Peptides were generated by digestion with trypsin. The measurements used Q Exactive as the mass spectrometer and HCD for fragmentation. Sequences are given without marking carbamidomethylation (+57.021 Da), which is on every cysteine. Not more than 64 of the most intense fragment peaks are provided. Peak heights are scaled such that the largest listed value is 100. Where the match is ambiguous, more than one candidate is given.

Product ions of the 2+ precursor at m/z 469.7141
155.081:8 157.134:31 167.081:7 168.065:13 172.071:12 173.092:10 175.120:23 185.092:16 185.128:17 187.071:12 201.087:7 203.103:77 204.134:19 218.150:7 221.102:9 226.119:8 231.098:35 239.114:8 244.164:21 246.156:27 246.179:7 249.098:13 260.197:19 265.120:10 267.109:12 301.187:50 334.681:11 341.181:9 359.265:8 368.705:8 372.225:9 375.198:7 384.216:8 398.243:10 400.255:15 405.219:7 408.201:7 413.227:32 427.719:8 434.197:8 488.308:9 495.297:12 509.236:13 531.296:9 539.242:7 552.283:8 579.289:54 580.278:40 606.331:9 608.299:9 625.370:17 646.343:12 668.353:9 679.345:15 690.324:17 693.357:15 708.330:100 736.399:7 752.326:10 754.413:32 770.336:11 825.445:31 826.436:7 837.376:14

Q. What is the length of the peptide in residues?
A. Residue count: 8.

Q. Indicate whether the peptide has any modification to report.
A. Nope.

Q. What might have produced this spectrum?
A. TEEGFEAR 0.99

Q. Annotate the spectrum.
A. 708.330 = y6; 203.103 = a2; 579.289 = y5; 231.098 = b2; 246.156 = y2; 175.120 = y1; 690.324 = y6-H2O; 837.376 = y7; 375.198 = y3

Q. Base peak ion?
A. m/z 708.330 corresponds to y6, i.e. the last 6 residues (EGFEAR), charge 1+.

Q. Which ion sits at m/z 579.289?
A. m/z 579.289: y5, the last 5 residues (GFEAR), charge 1+.